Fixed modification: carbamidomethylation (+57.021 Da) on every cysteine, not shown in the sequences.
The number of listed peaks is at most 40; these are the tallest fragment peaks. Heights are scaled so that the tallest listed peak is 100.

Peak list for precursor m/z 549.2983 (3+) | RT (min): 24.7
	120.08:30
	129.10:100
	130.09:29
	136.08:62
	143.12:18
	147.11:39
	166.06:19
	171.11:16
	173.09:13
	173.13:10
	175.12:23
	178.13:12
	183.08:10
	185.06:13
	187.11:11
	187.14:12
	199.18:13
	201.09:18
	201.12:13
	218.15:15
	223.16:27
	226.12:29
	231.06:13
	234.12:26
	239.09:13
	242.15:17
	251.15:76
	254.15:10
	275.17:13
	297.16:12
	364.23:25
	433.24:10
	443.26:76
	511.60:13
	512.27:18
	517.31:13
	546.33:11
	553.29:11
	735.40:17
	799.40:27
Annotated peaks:
* 147.11 = y1 +K
* 218.15 = y2 +A
* 275.17 = y3 +G
* 443.26 = y5 +PA
* 511.60 = y14³⁺
* 251.15 = b2 +LH
* 364.23 = b3 +L
* 129.10 = y1-H2O
* 130.09 = y1-NH3
* 201.12 = y2-NH3
* 223.16 = a2
* 226.12 = int PAG
* 297.16 = int PAGA
Candidates, best first:
1. LHLLM(ox)VDDHIPAGAK (confidence 0.90)
Calculated mass: 1644.8658 Da
Precursor error: +4.4 ppm
Explained intensity: 50%
Backbone bonds with an ion: 7 of 14
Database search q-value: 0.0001
From protein: Lysine--tRNA ligase (lysS, C7G5P4)
Residues: 629-643
Organism: Roseburia intestinalis
Neutral mass: 1644.873 Da
Order not fixed by the main ion series: L4-I10, P11-A12

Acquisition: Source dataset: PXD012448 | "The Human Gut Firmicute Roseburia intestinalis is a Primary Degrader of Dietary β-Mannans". The sample under study is from Roseburia intestinalis L1-82. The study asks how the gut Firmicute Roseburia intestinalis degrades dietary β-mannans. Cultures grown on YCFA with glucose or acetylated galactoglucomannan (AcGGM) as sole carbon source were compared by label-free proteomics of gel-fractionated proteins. Sample conditions: strain: L1-82; genome: PRJNA30005; medium: YCFA with 0.5% glucose; time: mid-exponential phase. Protease used: trypsin. Acquisition details: instrument Q Exactive, fragmentation HCD.